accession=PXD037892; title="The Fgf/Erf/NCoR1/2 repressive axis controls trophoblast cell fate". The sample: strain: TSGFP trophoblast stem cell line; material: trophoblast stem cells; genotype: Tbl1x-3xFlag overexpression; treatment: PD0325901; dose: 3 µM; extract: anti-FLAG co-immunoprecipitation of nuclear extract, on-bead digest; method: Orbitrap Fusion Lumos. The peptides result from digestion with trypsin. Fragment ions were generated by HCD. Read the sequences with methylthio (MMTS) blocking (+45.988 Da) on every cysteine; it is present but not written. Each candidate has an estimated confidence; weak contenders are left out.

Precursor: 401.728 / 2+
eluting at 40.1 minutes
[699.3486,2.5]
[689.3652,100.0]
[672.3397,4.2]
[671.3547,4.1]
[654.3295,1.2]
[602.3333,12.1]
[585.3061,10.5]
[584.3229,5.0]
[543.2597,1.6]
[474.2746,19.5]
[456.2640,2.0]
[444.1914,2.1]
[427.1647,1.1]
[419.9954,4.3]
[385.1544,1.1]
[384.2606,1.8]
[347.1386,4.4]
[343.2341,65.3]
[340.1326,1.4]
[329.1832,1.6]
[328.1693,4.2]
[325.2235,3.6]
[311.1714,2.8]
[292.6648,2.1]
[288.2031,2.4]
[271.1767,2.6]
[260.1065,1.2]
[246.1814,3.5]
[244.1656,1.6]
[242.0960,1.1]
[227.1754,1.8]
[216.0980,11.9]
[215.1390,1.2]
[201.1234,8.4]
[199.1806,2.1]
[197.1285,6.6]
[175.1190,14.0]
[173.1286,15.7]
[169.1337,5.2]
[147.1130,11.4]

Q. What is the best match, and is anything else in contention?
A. ISQMPVK, secure, 99%

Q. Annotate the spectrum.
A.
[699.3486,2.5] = ?
[689.3652,100.0] = y6
[672.3397,4.2] = y6-17
[671.3547,4.1] = y6-18
[654.3295,1.2] = ?
[602.3333,12.1] = y5
[585.3061,10.5] = y5-17
[584.3229,5.0] = ?
[543.2597,1.6] = ?
[474.2746,19.5] = y4
[456.2640,2.0] = y4-18
[444.1914,2.1] = int. SQMP
[427.1647,1.1] = ?
[419.9954,4.3] = ?
[385.1544,1.1] = ?
[384.2606,1.8] = ?
[347.1386,4.4] = int. SQM
[343.2341,65.3] = y3
[340.1326,1.4] = ?
[329.1832,1.6] = b3
[328.1693,4.2] = int. MPV
[325.2235,3.6] = y3-18
[311.1714,2.8] = b3-18
[292.6648,2.1] = ?
[288.2031,2.4] = ?
[271.1767,2.6] = ?
[260.1065,1.2] = int. QM
[246.1814,3.5] = y2
[244.1656,1.6] = ?
[242.0960,1.1] = ?
[227.1754,1.8] = ?
[216.0980,11.9] = int. SQ
[215.1390,1.2] = ?
[201.1234,8.4] = b2
[199.1806,2.1] = ?
[197.1285,6.6] = int. PV
[175.1190,14.0] = ?
[173.1286,15.7] = a2
[169.1337,5.2] = int. PV-28
[147.1130,11.4] = y1

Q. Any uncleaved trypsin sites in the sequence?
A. Missed sites: 0.

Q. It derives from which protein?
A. BTB/POZ domain-containing protein KCTD5 (Kctd5, Q8VC57), residues 149 to 155.

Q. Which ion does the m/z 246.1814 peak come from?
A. It is y2 at m/z 246.1814: the last 2 residues (VK), charge 1+.

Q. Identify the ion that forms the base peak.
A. The identity of the m/z 689.3652 peak is y6: the last 6 residues (SQMPVK), charge 1+.